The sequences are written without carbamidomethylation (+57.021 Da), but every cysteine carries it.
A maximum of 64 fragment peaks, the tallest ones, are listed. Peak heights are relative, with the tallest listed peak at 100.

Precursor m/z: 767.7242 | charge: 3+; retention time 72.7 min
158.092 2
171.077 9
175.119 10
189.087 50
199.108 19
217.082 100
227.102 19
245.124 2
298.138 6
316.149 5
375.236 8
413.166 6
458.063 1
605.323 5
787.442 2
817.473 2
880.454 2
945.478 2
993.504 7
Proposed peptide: SEVPEADVDKEREIVTEISR
Reliability: 0.90
Alternatives: nothing close
Molecular formula: C96H161N27O38
Monoisotopic mass: 2300.1496 Da
Backbone bonds with an ion: 8 of 19
Measured neutral mass: 2300.151 Da
Order not fixed by the main ion series: S1-E2, P4-E5, A6-D7, V8-E13, I14-V15, T16-E17, I18-S19
Fragment assignments: [(217.08, "b2"), (189.09, "a2"), (199.11, "int PE-28"), (227.10, "int PE"), (175.12, "y1"), (375.24, "y3"), (993.50, "y17^2"), (413.17, "int PEAD"), (298.14, "b3-18"), (316.15, "b3"), (605.32, "y5"), (817.47, "y7"), (787.44, "y13^2"), (158.09, "y1-17"), (245.12, "y2-17"), (880.45, "y15^2")]

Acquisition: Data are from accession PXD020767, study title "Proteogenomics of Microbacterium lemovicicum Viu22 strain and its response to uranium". The analysed material came from Microbacterium sp. LEw-1055. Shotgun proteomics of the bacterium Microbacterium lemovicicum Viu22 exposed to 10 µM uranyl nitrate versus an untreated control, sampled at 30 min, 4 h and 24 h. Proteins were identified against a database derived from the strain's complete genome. Sample conditions: strain: Viu22. Protein digestion was performed with trypsin. Instrument: Q Exactive HF.